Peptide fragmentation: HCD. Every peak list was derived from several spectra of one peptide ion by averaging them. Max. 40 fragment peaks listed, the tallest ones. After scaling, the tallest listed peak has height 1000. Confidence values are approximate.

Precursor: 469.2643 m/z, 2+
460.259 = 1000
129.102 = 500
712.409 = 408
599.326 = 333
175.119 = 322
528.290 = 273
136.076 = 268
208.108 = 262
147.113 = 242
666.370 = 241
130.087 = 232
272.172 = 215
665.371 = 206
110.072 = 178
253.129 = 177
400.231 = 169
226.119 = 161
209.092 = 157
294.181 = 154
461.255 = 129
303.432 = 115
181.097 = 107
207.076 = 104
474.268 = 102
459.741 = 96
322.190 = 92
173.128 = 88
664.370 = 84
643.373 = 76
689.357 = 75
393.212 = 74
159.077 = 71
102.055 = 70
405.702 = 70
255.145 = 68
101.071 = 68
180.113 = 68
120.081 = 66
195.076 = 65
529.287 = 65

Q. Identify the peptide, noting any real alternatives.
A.
1) QPLAQQPR 99%

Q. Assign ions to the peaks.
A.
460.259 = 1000 precursor-H2O++
129.102 = 500 ?
712.409 = 408 y6
599.326 = 333 y5
175.119 = 322 y1
528.290 = 273 y4
136.076 = 268 ?
208.108 = 262 b2-H2O
147.113 = 242 ?
666.370 = 241 ?
130.087 = 232 ?
272.172 = 215 y2
665.371 = 206 ?
110.072 = 178 ?
253.129 = 177 ?
400.231 = 169 y3
226.119 = 161 b2
209.092 = 157 b2-NH3
294.181 = 154 ?
461.255 = 129 ?
303.432 = 115 ?
181.097 = 107 ?
207.076 = 104 ?
474.268 = 102 ?
459.741 = 96 ?
322.190 = 92 ?
173.128 = 88 ?
664.370 = 84 ?
643.373 = 76 ?
689.357 = 75 ?
393.212 = 74 b4-NH3
159.077 = 71 ?
102.055 = 70 ?
405.702 = 70 ?
255.145 = 68 y2-NH3
101.071 = 68 a1
180.113 = 68 ?
120.081 = 66 ?
195.076 = 65 ?
529.287 = 65 y4 isotope

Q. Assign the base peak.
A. For m/z 460.259, the assignment is precursor-H2O++: the whole peptide after loss of water.

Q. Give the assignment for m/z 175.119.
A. Peak at m/z 175.119, assigned y1: the last residue (R), charge 1+.